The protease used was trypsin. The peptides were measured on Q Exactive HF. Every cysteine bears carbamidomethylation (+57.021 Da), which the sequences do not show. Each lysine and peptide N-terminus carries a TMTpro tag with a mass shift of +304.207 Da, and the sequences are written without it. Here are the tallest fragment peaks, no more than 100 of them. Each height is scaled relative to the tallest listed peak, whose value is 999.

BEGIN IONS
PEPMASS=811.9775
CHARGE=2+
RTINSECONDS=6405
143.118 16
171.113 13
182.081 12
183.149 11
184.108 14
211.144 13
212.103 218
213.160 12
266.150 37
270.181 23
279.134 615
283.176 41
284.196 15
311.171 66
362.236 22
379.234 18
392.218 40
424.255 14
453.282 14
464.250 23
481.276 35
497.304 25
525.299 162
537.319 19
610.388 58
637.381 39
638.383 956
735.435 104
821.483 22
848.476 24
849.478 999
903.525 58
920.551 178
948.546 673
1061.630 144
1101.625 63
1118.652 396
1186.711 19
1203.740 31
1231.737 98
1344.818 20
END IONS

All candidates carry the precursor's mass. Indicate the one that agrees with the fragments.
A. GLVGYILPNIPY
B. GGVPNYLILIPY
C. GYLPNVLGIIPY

Select C (GYLPNVLGIIPY).

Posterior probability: 0.99
Assigned peaks:
- internal LG-CO, 143.12
- internal LG, 171.11
- y1, 182.08
- internal LP-CO, 183.15
- internal PN-CO, 184.11
- internal LP, 211.14
- internal PN, 212.10
- internal VL, 213.16
- internal VLG, 270.18
- y2, 279.13
- internal LGI, 284.20
- internal PNV, 311.17
- b1, 362.24
- y3, 392.22
- internal LPNV, 424.26
- internal PNVLG, 481.28
- a2, 497.30
- b2, 525.30
- a3, 610.39
- b3, 638.38
- b4, 735.44
- a5, 821.48
- b5, 849.48
- a6, 920.55
- b6, 948.55
- b7, 1061.63
- b8-NH3, 1101.63
- b8, 1118.65
- a9, 1203.74
- b9, 1231.74
- b10, 1344.82